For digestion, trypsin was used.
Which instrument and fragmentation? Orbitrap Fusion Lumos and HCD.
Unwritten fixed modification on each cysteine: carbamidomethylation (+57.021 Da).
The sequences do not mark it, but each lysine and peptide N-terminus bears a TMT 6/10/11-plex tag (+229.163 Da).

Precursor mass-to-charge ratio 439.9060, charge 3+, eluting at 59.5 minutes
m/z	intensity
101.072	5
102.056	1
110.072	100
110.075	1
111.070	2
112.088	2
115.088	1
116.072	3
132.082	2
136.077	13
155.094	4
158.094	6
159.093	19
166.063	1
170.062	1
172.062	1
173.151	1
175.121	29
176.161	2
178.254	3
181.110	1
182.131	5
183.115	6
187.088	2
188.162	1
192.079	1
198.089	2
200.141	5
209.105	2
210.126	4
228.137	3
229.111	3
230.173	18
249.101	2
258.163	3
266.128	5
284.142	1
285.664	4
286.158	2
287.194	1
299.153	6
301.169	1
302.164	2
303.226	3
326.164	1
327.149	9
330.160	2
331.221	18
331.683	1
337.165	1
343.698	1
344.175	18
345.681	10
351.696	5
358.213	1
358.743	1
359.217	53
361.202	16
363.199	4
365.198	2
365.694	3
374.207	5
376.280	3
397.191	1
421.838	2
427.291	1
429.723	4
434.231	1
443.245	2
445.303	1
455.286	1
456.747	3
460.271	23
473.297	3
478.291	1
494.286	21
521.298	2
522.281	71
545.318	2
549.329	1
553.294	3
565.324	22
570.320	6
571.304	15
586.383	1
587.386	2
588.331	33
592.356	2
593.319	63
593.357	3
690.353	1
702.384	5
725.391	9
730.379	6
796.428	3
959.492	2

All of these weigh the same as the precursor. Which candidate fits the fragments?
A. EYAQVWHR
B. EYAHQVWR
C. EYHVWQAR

B, i.e. EYAHQVWR. Match counts for b and y ions: 8 for A, 14 for B and 5 for C.

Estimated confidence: confident
Assignments:
y1 175.121
y2 361.202
y3 460.271
y4 588.331
y5 725.391
y5++ 363.199
y6 796.428
y7 959.492
b1 359.217
b2 522.281
b3 593.319
b4 730.379
b4++ 365.694
b5++ 429.723
y1-NH3 158.094
y2-NH3 344.175
y3-NH3 443.245
y4-H2O 570.320
y4-NH3 571.304
y4-NH3++ 286.158
a1 331.221
a2 494.286
a3 565.324
a4 702.384
parent-NH3+++ 434.231
AH-CO internal 181.110
QV-CO internal 200.141
AH internal 209.105
QV internal 228.137
HQ internal 266.128
AHQ internal 337.165
HQV internal 365.198
imm. Q 101.072
imm. E 102.056
imm. H 110.072
imm. R-NH3 112.088
imm. Y 136.077
imm. W 159.093
intact tag 230.173